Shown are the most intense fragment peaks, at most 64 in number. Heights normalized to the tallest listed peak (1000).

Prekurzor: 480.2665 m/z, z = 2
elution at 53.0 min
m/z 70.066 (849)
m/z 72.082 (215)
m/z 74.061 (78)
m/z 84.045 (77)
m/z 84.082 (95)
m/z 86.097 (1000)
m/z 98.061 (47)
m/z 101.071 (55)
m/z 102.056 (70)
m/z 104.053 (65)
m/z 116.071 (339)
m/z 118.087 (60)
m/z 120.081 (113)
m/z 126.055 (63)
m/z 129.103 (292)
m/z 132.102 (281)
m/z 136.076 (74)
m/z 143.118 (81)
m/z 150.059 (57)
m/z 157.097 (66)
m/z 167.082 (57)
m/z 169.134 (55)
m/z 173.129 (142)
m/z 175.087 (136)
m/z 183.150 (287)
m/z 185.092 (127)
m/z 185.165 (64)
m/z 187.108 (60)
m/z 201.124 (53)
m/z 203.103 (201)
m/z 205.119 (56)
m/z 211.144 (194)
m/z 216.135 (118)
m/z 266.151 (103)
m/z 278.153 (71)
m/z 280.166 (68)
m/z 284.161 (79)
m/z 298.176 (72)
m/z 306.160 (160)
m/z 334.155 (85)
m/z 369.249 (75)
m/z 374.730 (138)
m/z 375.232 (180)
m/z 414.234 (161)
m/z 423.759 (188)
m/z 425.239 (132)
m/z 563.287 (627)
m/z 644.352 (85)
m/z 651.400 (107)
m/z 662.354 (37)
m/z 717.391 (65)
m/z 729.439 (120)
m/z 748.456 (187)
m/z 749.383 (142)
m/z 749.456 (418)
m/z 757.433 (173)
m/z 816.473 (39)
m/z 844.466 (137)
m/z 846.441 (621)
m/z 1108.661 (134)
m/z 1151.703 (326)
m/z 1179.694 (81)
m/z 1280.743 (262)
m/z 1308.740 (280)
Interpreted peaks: 86.097: imm(L/I), 70.066: imm(P), 563.287: y5, 846.441: y8, 183.150: a2, 72.082: imm(V), 211.144: b2, 414.234: int. PTSK, 749.383: y7, 185.092: int. PS, 216.135: int. SK, 266.151: int. PSV-H2O, 84.082: imm(K-NH3), 284.161: int. PSV, 74.061: imm(T), 298.176: b3, 278.153: y2, 280.166: b3-H2O, 157.097: int. PS-CO, 104.053: imm(M), 187.108: int. SV, 167.082: int. PS-H2O, 150.059: y1, 662.354: y6
What it could be:
- LPSVPTSKM, confident
PTMs: none
Precursor error: +2.8 ppm
Explained intensity: 48%
Species: Homo sapiens
Observed mass: 958.518 Da
Residues whose order the peaks leave open: P5-S7

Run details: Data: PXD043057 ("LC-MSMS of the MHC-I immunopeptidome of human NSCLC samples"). organism=Homo sapiens. The sample: material: lung tumor tissue; clinical group: non-small cell lung carcinoma; extract: MHC class I immunoprecipitation (W6/32), eluted peptides. Digestion enzyme: none used. These spectra were measured on orbitrap.